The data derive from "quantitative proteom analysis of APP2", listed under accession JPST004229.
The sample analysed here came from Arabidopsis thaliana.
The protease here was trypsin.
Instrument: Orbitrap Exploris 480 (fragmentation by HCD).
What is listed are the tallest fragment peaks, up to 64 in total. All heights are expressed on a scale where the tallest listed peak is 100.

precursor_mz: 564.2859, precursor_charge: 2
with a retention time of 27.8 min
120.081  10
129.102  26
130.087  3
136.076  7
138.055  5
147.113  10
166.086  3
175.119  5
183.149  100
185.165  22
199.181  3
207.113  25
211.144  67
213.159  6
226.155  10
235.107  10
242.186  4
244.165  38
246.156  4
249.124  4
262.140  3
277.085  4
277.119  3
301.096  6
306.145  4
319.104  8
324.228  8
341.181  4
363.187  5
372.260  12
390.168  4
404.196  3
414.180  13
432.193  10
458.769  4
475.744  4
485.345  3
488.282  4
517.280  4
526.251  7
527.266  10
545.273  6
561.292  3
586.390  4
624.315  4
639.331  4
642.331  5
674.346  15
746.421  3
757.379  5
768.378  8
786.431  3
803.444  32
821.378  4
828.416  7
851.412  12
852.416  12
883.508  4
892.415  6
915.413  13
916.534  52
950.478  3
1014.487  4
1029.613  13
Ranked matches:
1. IVM[+15.9949]ELYTDK, high, 90%
Theoretical neutral mass: 1126.5580 Da
Intensity explained: 21%
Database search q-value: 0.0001
Precursor neutral mass: 1126.557 Da
Residues whose order the peaks leave open: none
Annotated peaks:
120.081  10 unknown
129.102  26 y(1)-H2O
130.087  3 y(1)-NH3
136.076  7 imm(Y)
138.055  5 unknown
147.113  10 y(1)
166.086  3 unknown
175.119  5 unknown
183.149  100 unknown
185.165  22 a(2)
199.181  3 unknown
207.113  25 unknown
211.144  67 unknown
213.159  6 b(2)
226.155  10 unknown
235.107  10 unknown
242.186  4 unknown
244.165  38 unknown
246.156  4 unknown
249.124  4 unknown
262.140  3 y(2)
277.085  4 unknown
277.119  3 unknown
301.096  6 unknown
306.145  4 unknown
319.104  8 unknown
324.228  8 unknown
341.181  4 unknown
363.187  5 y(3)
372.260  12 unknown
390.168  4 unknown
404.196  3 unknown
414.180  13 unknown
432.193  10 unknown
458.769  4 unknown
475.744  4 unknown
485.345  3 unknown
488.282  4 unknown
517.280  4 unknown
526.251  7 y(4)
527.266  10 unknown
545.273  6 unknown
561.292  3 unknown
586.390  4 unknown
624.315  4 unknown
639.331  4 y(5)
642.331  5 unknown
674.346  15 unknown
746.421  3 unknown
757.379  5 unknown
768.378  8 y(6)
786.431  3 unknown
803.444  32 unknown
821.378  4 unknown
828.416  7 unknown
851.412  12 y(7)-CH4SO
852.416  12 y(7)-CH4SO M+1
883.508  4 unknown
892.415  6 unknown
915.413  13 y(7)
916.534  52 unknown
950.478  3 y(8)-CH4SO
1014.487  4 y(8)
1029.613  13 unknown
Apparently also in the isolation window: SFAM[+15.9949]GELEAR, charge 2, m/z 563.76; its peaks: 175.119 [y(1)] | 235.107 [b(2)] | 246.156 [y(2)] | 306.145 [b(3)] | 488.282 [y(4)] | 674.346 [y(6)] | 821.378 [y(7)] | 892.415 [y(8)]